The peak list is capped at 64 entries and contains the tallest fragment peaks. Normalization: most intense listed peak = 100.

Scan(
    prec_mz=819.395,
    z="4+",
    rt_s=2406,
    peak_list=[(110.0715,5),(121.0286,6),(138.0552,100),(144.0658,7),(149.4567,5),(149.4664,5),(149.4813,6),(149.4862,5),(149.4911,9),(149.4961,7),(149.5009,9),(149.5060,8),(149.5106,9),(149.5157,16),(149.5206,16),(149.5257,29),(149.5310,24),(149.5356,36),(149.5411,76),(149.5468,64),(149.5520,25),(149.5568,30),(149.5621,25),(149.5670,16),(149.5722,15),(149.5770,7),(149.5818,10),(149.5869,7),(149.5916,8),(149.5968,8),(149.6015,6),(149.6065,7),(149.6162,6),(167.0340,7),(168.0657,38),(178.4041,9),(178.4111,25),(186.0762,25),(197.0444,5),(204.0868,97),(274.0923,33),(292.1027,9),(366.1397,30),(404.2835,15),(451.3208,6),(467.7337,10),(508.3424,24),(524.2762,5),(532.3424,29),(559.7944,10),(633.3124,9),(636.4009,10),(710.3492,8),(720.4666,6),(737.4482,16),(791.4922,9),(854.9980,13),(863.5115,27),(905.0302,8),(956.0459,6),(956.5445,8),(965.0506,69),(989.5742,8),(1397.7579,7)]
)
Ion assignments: y1 +K[+304.2071] (451.32); y2 +G (508.34); y3 +Q (636.40); y4 +T (737.45); b1 +[+304.2071]-V (404.28); b2 +Q (532.34); b6 (989.57); oxonium HexNAc fragment (138.06); oxonium HexNAc fragment (144.07); oxonium HexNAc-2H2O (168.07); oxonium HexNAc-H2O (186.08); oxonium HexNAc (204.09); oxonium NeuAc-H2O (274.09); oxonium NeuAc (292.10); oxonium HexHexNAc (366.14); Y0 2+ (863.51); Y1 2+ (965.05)
Best hit: [+304.2071]-VQPFN[+1548.5448]VTQGK[+304.2071]
ID confidence: good
Next best: none in contention
Chemical formula: C125[13C]14H226N20[15N]4O64
Monoisotopic mass: 3273.5519 Da
Matched intensity: 45%
Neutral mass: 3273.551 Da
Order not fixed by the main ion series: P3-V6

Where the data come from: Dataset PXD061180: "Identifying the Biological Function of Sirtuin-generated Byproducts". organism=Homo sapiens. Sample details: strain: HCT116; material: cell lysate; extract: soluble fraction after 48-58 °C heat gradient; multiplexed treatments: water control, O-acetyl-ADP-ribose, ADP-ribose, nicotinamide, NAD, AMP (1 mM each). Enzymatic digestion was performed using trypsin. Acquisition details: instrument Orbitrap Fusion Lumos, fragmentation HCD.